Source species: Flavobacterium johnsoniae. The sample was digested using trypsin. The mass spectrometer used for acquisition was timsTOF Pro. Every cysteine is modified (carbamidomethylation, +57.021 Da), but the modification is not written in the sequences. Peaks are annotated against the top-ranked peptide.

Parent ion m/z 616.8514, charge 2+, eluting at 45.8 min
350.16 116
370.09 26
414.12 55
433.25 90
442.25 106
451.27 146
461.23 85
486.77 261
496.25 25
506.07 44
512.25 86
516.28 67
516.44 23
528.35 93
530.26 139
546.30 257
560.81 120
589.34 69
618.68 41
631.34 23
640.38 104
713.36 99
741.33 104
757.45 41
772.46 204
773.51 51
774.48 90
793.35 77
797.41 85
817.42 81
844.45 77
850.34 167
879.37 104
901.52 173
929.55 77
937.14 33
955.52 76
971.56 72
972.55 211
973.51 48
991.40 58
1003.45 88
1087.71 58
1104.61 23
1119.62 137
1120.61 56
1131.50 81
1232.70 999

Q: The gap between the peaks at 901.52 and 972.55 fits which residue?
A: Between the peaks lies a gap of 71.03, matching alanine (A), for which the residue mass is 71.04.

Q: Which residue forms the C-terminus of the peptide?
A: It is lysine (K).

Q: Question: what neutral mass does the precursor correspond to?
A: 1231.688 Da. Working: subtract the proton mass 1.00728 from the m/z, then multiply by 2.

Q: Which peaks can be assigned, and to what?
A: y4 = 546.30, y6 = 772.46, y7 = 901.52, y7++ = 451.27, y8 = 972.55, y8++ = 486.77, y9 = 1119.62, b4 = 461.23, b8 = 971.56, y7-H2O++ = 442.25, y8-NH3 = 955.52, a4 = 433.25, parent = 1232.70

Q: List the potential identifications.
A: IFAEIIRQDK (prob. 99%)